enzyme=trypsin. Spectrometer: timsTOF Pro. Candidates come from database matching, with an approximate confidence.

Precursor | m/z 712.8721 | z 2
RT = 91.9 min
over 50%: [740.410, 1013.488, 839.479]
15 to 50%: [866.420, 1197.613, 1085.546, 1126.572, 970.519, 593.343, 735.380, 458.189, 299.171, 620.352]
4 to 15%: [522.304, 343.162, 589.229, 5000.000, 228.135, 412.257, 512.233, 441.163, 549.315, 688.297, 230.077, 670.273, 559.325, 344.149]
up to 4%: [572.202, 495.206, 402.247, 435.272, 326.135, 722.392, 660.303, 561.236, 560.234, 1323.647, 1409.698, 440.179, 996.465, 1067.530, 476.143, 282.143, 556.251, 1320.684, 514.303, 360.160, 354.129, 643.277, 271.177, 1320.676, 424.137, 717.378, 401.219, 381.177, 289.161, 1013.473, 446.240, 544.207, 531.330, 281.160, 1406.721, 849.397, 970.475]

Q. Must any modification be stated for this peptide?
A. No.

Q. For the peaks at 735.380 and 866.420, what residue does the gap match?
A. Difference 131.040, in line with methionine (M) (residue mass 131.040).

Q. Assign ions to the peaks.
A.
- y2 +NR, 289.161
- y3 +L, 402.247
- y4 +F, 549.315
- y5 +A, 620.352
- y6 +D, 735.380
- y7 +M, 866.420
- y8 +F, 1013.488
- y9 +L, 1126.572
- y10 +A, 1197.613
- b2 +NL, 228.135
- b3 +A, 299.171
- b4 +L, 412.257
- b5 +F, 559.325
- y7-NH3, 849.397
- y8-NH3, 996.465
- b3-H2O, 281.160
- b3-NH3, 282.143
- a3, 271.177
- a5, 531.330
- internal-AFLN, 446.240

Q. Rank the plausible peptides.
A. NLALFMDAFLNR
Probability correct: 99%

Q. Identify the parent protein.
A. Uncharacterized protein (EDS130_LOCUS4872, A0A813SXZ7, Adineta ricciae), residues 265 to 276 (shared; other genes: 9).

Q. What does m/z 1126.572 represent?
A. The peak at m/z 1126.572 comes from y9, that is, the last 9 residues (LFMDAFLNR), charge 1+.